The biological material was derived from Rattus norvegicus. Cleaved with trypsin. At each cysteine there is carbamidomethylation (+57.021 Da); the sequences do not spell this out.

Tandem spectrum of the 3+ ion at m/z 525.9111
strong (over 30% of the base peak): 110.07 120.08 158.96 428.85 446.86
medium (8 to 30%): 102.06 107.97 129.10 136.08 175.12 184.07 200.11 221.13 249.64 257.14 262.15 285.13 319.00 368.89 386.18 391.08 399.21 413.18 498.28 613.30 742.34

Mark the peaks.
175.12  y1 +R
262.15  y2 +S
399.21  y3 +H
200.11  y3++
498.28  y4 +V
249.64  y4++
613.30  y5 +D
742.34  y6 +E
386.18  b3 +TFH
221.13  a2
257.14  internal FH-CO
285.13  internal FH
102.06  imm(E)
110.07  imm(H)
120.08  imm(F)

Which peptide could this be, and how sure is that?
TFHFDSVEDVHSR (very strong, 99%)

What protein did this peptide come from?
Leukocyte elastase inhibitor A (Serpinb1a, Q4G075), residues 57 to 69; the same sequence is also encoded elsewhere (other genes: 1).

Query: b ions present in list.
b3.

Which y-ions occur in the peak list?
y1, y2, y3, y4, y5 and y6.

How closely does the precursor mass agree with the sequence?
Error in ppm: +0.1 (calculated m/z 525.9111).